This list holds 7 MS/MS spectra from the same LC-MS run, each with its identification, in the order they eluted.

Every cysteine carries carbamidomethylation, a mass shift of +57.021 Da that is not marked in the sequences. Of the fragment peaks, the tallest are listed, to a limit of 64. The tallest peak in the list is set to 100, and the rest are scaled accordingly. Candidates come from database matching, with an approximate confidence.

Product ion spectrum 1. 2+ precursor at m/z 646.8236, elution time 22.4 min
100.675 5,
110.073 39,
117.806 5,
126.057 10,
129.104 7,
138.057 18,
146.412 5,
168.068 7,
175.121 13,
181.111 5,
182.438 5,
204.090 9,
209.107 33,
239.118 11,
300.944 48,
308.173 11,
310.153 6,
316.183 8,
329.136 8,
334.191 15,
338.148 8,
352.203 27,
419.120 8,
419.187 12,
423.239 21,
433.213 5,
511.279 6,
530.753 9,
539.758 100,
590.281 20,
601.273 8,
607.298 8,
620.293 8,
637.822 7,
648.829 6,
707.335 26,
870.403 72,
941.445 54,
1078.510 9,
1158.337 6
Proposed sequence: LTHAYSSTQER
Assignment confidence: 99%
Mass error: +13.1 ppm | Matched intensity: 68% | Neutral mass: 1291.633 Da
What each peak is: 539.758 y9^2, 870.403 y7, 941.445 y8, 110.073 imm H, 209.107 int. HA, 352.203 b3, 707.335 y6, 423.239 b4, 590.281 y10^2, 334.191 b3-18, 175.121 y1, 239.118 int. TH, 1078.510 y9, 530.753 y9-18^2, 637.822 precursor-18^2, 310.153 int. THA, 181.111 int. HA-28

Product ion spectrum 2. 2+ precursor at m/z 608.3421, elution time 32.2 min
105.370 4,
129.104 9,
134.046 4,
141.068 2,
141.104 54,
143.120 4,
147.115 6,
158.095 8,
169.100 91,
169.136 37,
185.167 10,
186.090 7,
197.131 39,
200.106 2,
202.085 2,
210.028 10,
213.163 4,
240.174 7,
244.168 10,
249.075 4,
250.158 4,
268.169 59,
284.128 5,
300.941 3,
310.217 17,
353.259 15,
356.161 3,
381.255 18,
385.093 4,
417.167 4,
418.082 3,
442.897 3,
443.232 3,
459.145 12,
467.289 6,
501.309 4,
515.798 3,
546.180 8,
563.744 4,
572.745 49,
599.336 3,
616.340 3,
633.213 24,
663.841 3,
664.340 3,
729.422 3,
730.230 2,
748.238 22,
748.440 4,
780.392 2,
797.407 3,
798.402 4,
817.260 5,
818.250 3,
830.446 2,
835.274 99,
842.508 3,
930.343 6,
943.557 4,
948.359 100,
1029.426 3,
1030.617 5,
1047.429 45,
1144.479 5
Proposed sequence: NASTLLDKEPK
Assignment confidence: 90%
Mass error: +15.6 ppm | Matched intensity: 7% | Neutral mass: 1214.670 Da
What each peak is: 244.168 y2, 129.104 y1-18, 158.095 a2, 186.090 b2, 147.115 y1, 501.309 y4, 943.557 y8, 729.422 y6, 842.508 y7, 599.336 precursor-18^2, 515.798 y9^2, 616.340 y5, 356.161 b4-18

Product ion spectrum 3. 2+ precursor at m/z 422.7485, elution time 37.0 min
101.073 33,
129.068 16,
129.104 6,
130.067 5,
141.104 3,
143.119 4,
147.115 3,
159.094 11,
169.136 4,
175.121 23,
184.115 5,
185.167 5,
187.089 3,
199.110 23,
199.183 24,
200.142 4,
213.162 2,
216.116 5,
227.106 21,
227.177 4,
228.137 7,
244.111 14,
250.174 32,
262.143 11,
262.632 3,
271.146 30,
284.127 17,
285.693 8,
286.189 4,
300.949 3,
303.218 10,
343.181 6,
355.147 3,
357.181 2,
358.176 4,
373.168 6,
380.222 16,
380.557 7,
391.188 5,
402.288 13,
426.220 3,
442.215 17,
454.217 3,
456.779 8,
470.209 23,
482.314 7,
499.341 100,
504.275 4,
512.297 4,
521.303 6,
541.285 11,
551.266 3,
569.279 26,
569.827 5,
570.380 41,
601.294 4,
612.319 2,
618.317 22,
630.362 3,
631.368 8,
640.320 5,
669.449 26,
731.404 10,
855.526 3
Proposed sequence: IINLEDK
Assignment confidence: 90%
Mass error: +14.5 ppm | Matched intensity: 12% | Neutral mass: 843.482 Da
What each peak is: 199.183 a2, 618.317 y5, 262.143 y2, 731.404 y6, 129.104 y1-18, 391.188 y3, 601.294 y5-17, 227.177 b2, 504.275 y4, 147.115 y1
Probably co-isolated: GAPEGWVAPVKR (3+, m/z 422.91): 129.068 b2, 175.121 y1, 303.218 y2, 402.288 y3, 499.341 y4, 570.380 y5, 669.449 y6, 855.526 y7

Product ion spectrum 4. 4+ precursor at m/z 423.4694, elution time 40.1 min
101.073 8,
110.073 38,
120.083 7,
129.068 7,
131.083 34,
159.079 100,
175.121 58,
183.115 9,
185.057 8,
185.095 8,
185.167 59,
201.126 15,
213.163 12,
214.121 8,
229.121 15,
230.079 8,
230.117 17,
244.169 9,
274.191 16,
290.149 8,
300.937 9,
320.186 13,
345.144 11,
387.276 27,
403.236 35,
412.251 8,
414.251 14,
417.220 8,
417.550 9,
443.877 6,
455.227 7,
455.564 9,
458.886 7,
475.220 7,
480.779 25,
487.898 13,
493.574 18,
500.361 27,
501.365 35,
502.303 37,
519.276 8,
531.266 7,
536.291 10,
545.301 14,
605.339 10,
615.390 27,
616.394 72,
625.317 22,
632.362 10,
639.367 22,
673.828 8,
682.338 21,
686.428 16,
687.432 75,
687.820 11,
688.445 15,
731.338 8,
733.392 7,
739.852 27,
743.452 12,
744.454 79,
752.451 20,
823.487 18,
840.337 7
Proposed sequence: VLDNCEHALHVLDR
Assignment confidence: 99%
Mass error: +13.5 ppm | Matched intensity: 39% | Neutral mass: 1689.848 Da
What each peak is: 185.167 a2, 175.121 y1, 110.073 imm H, 502.303 y4, 403.236 y3, 739.852 y12^2, 480.779 y8^2, 639.367 y5, 625.317 y10^2, 682.338 y11^2, 752.451 y6, 823.487 y7, 493.574 y12^3, 545.301 y9^2, 320.186 y5^2, 213.163 b2, 536.291 y9-18^2, 455.564 y11^3 13C, 731.338 y12-17^2, 412.251 y7^2, 290.149 y2, 673.828 y11-17^2, 531.266 y13^3, 455.227 y11^3
Probably co-isolated: TGADLLVR (2+, m/z 422.75): 159.079 b2, 230.117 b3, 274.191 y2, 345.144 b4, 387.276 y3, 500.361 y4, 615.390 y5, 686.428 y6, 743.452 y7

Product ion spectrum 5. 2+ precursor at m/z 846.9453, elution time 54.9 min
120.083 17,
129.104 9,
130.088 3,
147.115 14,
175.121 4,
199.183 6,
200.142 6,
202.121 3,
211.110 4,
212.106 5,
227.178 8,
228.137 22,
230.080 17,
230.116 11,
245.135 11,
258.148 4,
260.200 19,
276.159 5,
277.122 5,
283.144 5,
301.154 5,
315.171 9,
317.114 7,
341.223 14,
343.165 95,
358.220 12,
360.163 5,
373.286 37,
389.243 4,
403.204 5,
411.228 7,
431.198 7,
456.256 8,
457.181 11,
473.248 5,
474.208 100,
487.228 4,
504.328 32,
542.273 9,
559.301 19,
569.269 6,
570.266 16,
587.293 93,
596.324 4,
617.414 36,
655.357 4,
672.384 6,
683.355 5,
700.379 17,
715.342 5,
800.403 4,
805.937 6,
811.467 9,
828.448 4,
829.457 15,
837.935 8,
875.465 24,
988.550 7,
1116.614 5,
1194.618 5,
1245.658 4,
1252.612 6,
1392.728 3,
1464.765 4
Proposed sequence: QTAFEQLPM[Oxidation]ELIEK
Assignment confidence: 99%
Mass error: +18.9 ppm | Matched intensity: 18% | Neutral mass: 1691.876 Da
What each peak is: 875.465 y7, 120.083 imm F, 147.115 y1, 230.116 b2, 811.467 y7-64, 129.104 y1-18, 837.935 precursor-18^2, 988.550 y8, 431.198 b4-17, 283.144 b3-18, 301.154 b3, 276.159 y2, 1116.614 y9, 212.106 b2-18, 1245.658 y10, 389.243 y3, 258.148 y2-18, 800.403 b7-18, 1392.728 y11, 202.121 a2, 130.088 y1-17

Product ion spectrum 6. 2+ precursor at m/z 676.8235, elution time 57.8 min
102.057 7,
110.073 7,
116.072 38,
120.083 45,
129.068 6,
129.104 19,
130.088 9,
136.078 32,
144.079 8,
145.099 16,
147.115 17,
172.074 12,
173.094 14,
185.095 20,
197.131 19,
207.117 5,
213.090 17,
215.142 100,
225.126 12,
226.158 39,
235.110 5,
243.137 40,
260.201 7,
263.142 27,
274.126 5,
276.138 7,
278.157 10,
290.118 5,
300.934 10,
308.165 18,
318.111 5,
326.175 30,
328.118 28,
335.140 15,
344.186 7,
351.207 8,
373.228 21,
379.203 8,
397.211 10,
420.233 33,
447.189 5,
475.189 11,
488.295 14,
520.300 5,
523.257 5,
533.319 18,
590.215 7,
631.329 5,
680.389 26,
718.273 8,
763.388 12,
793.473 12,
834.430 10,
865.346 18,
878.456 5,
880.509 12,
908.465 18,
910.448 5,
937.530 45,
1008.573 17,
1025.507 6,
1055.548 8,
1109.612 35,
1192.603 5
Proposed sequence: DPDFDQFPKFP
Assignment confidence: 99%
Mass error: +17.7 ppm | Matched intensity: 26% | Neutral mass: 1351.632 Da
What each peak is: 120.083 imm F, 116.072 y1, 328.118 b3, 263.142 y2, 373.228 y3-18, 185.095 a2, 865.346 b7, 213.090 b2, 488.295 y4, 475.189 b4, 718.273 b6, 590.215 b5, 1025.507 y8, 520.300 int. FPKF, 878.456 y7
Probably co-isolated: EITAGSLFICIK (2+, m/z 676.38): 147.115 y1, 243.137 b2, 260.201 y2, 344.186 b3, 420.233 y3, 533.319 y4, 680.389 y5, 793.473 y6, 880.509 y7, 937.530 y8, 1008.573 y9, 1109.612 y10

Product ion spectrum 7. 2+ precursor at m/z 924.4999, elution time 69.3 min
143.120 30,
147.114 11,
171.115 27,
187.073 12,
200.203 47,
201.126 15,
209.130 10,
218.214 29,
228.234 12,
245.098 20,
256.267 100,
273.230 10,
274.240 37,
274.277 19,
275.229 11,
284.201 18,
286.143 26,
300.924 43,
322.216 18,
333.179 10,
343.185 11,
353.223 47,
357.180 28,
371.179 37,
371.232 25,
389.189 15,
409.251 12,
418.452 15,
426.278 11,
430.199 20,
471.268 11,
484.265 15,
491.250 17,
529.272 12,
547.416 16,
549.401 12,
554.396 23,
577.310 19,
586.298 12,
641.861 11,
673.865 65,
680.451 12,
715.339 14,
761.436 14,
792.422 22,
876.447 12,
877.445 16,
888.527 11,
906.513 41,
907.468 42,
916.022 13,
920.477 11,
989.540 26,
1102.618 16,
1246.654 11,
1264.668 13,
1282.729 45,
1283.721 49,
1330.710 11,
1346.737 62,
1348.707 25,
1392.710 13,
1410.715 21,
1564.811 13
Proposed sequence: GLISMPM[Oxidation]IIDAIMGLEK
Assignment confidence: 99%
Mass error: +13.3 ppm | Matched intensity: 30% | Neutral mass: 1846.985 Da
What each peak is: 673.865 y12^2, 1346.737 y12, 353.223 b4-18, 143.120 a2, 171.115 b2, 989.540 y9, 371.232 b4, 577.310 y5, 284.201 b3, 1102.618 y10, 484.265 b5-18, 761.436 y7, 1564.811 y14, 876.447 y8, 586.298 int. PM[Oxidation]IID, 147.114 y1, 471.268 int. PM[Oxidation]II, 641.861 y12-64^2

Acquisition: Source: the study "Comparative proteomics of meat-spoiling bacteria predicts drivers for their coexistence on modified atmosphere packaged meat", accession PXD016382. Experimental condition: material: bacterial cells; medium: meat simulation medium; time: exponential growth phase. Proteins were digested with trypsin. Spectra were recorded on Q Exactive HF-X using HCD fragmentation.